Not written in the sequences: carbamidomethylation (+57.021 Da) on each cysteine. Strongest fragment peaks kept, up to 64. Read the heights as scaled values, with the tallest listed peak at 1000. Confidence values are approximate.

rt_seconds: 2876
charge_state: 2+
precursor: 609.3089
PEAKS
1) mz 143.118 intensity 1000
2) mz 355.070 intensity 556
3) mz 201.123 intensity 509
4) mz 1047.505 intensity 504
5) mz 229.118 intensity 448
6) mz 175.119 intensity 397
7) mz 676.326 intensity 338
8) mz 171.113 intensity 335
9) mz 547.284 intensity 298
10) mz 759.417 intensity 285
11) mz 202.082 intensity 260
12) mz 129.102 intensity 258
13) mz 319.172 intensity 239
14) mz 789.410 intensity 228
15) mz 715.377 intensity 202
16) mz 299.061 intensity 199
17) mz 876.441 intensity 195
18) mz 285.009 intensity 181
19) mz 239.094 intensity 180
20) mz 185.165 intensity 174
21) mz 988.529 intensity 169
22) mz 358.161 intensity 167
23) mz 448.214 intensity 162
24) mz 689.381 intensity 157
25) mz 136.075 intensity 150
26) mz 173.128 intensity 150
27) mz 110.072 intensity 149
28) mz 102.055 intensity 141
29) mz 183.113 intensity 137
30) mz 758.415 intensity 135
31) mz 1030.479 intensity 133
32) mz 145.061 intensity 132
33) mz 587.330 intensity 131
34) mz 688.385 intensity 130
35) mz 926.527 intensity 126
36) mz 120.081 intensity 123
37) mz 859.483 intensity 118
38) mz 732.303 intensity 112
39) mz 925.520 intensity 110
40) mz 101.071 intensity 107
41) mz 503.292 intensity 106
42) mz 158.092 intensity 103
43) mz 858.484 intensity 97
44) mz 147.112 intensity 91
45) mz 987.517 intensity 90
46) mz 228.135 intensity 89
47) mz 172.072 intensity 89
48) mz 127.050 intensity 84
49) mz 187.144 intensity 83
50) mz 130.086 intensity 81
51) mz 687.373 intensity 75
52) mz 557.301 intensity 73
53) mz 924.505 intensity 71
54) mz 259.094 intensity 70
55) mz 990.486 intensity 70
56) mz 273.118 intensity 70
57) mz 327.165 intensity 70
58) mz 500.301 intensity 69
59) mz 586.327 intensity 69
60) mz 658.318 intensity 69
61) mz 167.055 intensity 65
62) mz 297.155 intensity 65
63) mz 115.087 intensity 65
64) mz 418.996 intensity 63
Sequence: AVGNSLEVEGSR
Conf.: near certain, 99%
Modifications: none | Calculated monoisotopic mass: 1216.6048 Da | Error: -1.3 ppm | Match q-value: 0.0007 | Taxon: Arabidopsis thaliana | Observed mass: 1216.603 Da | Specificity: one end was not made by the enzyme
Assignments:
- a2+, 143.118
- y10+, 1047.505
- y1+, 175.119
- y6+, 676.326
- b2+, 171.113
- y5+, 547.284
- y3+, 319.172
- y7+, 789.410
- y8+, 876.441
- int. EVE, 358.161
- y4+, 448.214
- Imm-E, 102.055
- y10-NH3+, 1030.479
- y1-NH3+, 158.092
- b3+, 228.135
- y9+, 990.486
- y6-H2O+, 658.318

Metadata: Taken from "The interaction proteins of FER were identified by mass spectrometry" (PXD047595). The sample was taken from Arabidopsis thaliana. Immunoprecipitation-mass spectrometry was used to identify proteins interacting with the receptor-like kinase FERONIA in Arabidopsis, using FER-GFP transgenic plants. A control pull-down was compared with FER-GFP pull-downs at 0 h and 6 h. Enzyme used for proteolysis: trypsin. Mass spectrometer: Q Exactive Plus. Fragmentation method: HCD.